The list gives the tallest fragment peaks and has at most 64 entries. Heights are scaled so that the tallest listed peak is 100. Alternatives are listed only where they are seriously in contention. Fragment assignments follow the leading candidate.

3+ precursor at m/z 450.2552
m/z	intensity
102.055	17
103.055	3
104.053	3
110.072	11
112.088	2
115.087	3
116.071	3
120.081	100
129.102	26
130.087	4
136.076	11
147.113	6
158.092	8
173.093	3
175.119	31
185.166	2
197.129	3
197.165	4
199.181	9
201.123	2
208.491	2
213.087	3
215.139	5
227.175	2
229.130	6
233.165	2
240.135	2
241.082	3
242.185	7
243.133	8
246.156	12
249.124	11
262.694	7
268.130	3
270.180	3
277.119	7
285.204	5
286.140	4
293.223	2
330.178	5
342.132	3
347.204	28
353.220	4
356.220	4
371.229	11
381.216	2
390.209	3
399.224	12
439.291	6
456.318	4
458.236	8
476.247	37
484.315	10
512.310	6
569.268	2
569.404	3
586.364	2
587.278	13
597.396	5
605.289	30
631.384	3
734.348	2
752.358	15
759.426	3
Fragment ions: y1 +R (175.119), y2 +A (246.156), y3 +T (347.204), y4 +E (476.247), y5 +Q[Deamidated] (605.289), y6 +F (752.358), b2 +LK (242.185), b3 +E (371.229), b4 +L (484.315), b5 +I (597.396), y1-NH3 (158.092), y2-NH3 (229.130), y3-NH3 (330.178), y4-H2O (458.236), y5-H2O (587.278), y6-H2O (734.348), b3-H2O (353.220), a4 (456.318), a5 (569.404), TA internal (173.093), LI-CO internal (199.181), EL-CO internal (215.139), LI internal (227.175), EL internal (243.133), FQ[Deamidated]-CO internal (249.124), FQ[Deamidated] internal (277.119), ELI internal (356.220), Imm-E (102.055), Imm-R-NH3 (112.088), Imm-F (120.081)
Best match: LKELIFQ[Deamidated]ETAR - 99%
PTMs: deamidation on Q7; Explained intensity: 72%; Backbone bonds with an ion: 9 of 10; Taxon: Felis catus; Stretches of unproven order: L1-K2

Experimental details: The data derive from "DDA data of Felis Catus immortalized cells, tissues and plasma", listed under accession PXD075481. The sample material stems from Felis catus. Conditions of this sample: material: brain tissue; health: healthy. Digestion protease: trypsin. Instrument: Q Exactive HF; fragmentation: HCD.